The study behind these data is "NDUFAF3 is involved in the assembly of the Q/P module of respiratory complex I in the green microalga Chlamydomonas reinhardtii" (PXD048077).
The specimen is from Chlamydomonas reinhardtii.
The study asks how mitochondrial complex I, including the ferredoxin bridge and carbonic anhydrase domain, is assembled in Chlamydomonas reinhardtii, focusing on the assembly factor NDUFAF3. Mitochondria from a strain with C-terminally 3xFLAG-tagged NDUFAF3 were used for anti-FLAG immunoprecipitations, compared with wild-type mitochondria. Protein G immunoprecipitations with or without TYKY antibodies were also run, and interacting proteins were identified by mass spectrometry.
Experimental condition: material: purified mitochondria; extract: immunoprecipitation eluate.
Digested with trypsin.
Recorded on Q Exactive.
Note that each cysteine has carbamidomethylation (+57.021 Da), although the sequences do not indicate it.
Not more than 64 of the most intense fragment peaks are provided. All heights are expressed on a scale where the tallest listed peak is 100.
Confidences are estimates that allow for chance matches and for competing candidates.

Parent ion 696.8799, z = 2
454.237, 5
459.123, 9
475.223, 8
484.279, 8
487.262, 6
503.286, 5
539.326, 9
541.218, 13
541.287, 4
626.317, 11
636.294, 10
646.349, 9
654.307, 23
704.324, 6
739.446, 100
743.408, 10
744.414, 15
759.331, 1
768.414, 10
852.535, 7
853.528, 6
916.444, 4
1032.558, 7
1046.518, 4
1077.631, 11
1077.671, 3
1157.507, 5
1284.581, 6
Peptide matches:
1. EADPQLPPLTGVR (90%)
Precursor error: +3.1 ppm
Share of listed intensity explained: 58%
Protein match: Uncharacterized protein (CHLRE_12g545850v5, A8IY81)
Location: 250-262
Protein's organism: Chlamydomonas reinhardtii
Measured neutral mass: 1391.745 Da
Order not shown by the fragments: E1-D3, P4-Q5, P7-R13
Fragment ions:
454.237, 5 ?
459.123, 9 ?
475.223, 8 ?
484.279, 8 ?
487.262, 6 ?
503.286, 5 ?
539.326, 9 y10++
541.218, 13 b5
541.287, 4 ?
626.317, 11 a6
636.294, 10 b6-H2O
646.349, 9 ?
654.307, 23 b6
704.324, 6 ?
739.446, 100 y7
743.408, 10 ?
744.414, 15 ?
759.331, 1 ?
768.414, 10 ?
852.535, 7 y8
853.528, 6 ?
916.444, 4 ?
1032.558, 7 ?
1046.518, 4 ?
1077.631, 11 y10
1077.671, 3 ?
1157.507, 5 ?
1284.581, 6 ?